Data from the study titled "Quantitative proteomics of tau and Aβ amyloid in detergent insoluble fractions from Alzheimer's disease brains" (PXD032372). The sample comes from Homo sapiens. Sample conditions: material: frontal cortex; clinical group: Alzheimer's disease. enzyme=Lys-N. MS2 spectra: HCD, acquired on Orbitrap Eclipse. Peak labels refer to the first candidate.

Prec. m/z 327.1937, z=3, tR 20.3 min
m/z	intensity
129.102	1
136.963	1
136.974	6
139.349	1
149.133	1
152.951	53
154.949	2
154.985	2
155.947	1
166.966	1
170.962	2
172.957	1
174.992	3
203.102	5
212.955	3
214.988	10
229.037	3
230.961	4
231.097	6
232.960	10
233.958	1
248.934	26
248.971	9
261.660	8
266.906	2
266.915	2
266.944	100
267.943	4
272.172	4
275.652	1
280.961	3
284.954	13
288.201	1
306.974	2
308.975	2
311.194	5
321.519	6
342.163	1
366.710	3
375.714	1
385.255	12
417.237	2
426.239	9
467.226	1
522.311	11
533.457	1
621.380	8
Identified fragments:
| m/z | ion |
|---|---|
| 272.172 | y2 |
| 385.255 | y3 |
| 522.311 | y4 |
| 261.660 | y4^2+ |
| 621.380 | y5 |
| 311.194 | y5^2+ |
| 375.714 | y6^2+ |
| 426.239 | y7^2+ |
| 366.710 | y6-18^2+ |
| 417.237 | y7-18^2+ |
| 342.163 | b3-17 |
| 321.519 | precursor-17^3+ |
Best match: KTEVHIRP (prob. 99%)
Modifications: none; Formula: C43H74N14O12; Matched intensity: 20%; Backbone bonds with an ion: 6 of 7; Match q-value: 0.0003; Organism: Homo sapiens; Residues whose order the peaks leave open: R7-P8